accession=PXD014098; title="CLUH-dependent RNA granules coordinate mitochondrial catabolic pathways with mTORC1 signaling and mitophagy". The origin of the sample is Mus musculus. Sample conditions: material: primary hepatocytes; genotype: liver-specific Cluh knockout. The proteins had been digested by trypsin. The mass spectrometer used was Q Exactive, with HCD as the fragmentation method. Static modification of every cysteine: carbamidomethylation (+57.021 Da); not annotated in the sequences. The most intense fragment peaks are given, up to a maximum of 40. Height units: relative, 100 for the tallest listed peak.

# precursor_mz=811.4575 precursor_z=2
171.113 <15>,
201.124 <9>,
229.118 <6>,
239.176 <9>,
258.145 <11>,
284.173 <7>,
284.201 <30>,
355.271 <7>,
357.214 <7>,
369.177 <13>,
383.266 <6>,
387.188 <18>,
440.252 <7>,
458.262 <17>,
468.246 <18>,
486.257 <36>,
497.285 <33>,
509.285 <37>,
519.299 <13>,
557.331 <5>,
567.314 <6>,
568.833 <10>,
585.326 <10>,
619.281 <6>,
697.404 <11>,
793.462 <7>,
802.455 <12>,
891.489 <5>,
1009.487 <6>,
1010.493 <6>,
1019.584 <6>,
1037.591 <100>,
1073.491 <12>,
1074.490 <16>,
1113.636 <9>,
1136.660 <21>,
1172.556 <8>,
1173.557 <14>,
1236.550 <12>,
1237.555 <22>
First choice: EVTGVVPFGKVPQHK
P(correct): 0.99
Calculated mass: 1620.8988 Da | Error: +1.0 ppm | Share of listed intensity explained: 64% | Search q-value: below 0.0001 | From protein: Sterol 26-hydroxylase, mitochondrial (Cyp27a1, Q9DBG1) | Protein's organism: Mus musculus | Stretches of unproven order: E1-V2, T3-G4, P7-F8, G9-V11, P12-Q13, H14-K15
Peak identities: 201.124: a2+ | 229.118: b2+ | 258.145: internal VTG | 284.173: y2+ | 357.214: internal VTGV | 369.177: b4-H2O+ | 387.188: b4+ | 458.262: a5+ | 468.246: b5-H2O+ | 486.257: b5+ | 509.285: y4+ | 519.299: y9++ | 557.331: a6+ | 567.314: b6-H2O+ | 568.833: y10++ | 585.326: b6+ | 697.404: y13++ | 793.462: y7+ | 802.455: precursor-H2O++ | 1037.591: y9+ | 1113.636: b11+ | 1136.660: y10+